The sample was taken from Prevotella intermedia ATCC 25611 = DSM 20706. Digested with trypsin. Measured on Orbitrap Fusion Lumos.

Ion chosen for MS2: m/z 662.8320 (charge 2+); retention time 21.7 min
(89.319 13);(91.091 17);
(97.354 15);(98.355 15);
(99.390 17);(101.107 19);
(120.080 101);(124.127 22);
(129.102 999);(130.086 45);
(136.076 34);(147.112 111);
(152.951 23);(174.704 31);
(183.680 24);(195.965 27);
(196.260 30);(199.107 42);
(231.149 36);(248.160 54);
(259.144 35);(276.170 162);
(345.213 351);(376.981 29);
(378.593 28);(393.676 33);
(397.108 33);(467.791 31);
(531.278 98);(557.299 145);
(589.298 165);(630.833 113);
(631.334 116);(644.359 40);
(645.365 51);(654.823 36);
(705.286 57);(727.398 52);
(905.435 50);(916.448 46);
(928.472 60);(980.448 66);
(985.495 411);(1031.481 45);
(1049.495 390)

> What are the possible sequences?
FKGSNM[Oxidation]LGEPTK (near certain, 99%)

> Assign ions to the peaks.
147.112 -> y1 | 248.160 -> y2 | 345.213 -> y3 | 531.278 -> y5 | 644.359 -> y6 | 905.435 -> y8 | 1049.495 -> y10 | 589.298 -> y11++ | 276.170 -> b2 | 980.448 -> b9 | 129.102 -> y1-H2O | 130.086 -> y1-NH3 | 727.398 -> y7-CH4SO | 928.472 -> y9-CH4SO | 985.495 -> y10-CH4SO | 1031.481 -> y10-H2O | 557.299 -> y11-CH4SO++ | 259.144 -> b2-NH3 | 916.448 -> b9-CH4SO | 630.833 -> p-CH4SO++ | 101.107 -> Imm-K | 120.080 -> Imm-F | 631.334 -> p-CH4SO++ isotope

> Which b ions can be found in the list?
b2 and b9.

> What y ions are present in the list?
y1, y2, y3, y5, y6, y8, y10 and y11.